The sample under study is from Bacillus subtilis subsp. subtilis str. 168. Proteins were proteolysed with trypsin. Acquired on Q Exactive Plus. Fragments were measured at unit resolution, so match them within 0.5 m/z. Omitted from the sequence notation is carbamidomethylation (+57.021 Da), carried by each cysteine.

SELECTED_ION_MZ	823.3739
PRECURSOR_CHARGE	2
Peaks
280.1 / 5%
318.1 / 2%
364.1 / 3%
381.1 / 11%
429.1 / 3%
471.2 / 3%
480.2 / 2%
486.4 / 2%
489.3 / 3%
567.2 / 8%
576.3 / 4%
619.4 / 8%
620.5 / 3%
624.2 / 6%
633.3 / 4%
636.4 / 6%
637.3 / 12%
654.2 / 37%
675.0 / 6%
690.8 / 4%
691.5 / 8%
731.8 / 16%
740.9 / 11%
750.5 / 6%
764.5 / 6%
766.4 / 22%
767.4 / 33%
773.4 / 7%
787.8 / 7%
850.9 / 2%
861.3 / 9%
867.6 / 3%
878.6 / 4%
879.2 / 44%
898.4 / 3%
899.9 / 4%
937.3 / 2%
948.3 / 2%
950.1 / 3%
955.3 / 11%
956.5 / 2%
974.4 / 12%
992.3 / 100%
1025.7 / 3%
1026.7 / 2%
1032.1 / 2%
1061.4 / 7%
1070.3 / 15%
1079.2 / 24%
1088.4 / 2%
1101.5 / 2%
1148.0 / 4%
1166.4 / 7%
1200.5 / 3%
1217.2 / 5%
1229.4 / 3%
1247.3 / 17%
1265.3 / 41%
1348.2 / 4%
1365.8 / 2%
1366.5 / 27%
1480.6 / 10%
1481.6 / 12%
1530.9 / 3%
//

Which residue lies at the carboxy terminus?
F, that is, phenylalanine.

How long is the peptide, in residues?
Length: 15 residues.

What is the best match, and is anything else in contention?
{"IGEEFDGMISSVTNF": 0.99}

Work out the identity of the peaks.
280.1: y2
364.1: y3-NH3
381.1: y3
429.1: b4
480.2: y4
567.2: y5
576.3: b5
637.3: y6-NH3
654.2: y6
767.4: y7
861.3: b8-H2O
879.2: b8
898.4: y8
937.3: y9-H2O
955.3: y9
956.5: y9 13C
974.4: b9-H2O
992.3: b9
1061.4: b10-H2O
1070.3: y10
1079.2: b10
1166.4: b11
1200.5: y11-NH3
1247.3: b12-H2O
1265.3: b12
1366.5: b13
1480.6: b14
1481.6: b14 13C

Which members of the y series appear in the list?
y2, y3, y4, y5, y6, y7, y8, y9 and y10.

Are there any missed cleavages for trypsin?
No site was missed.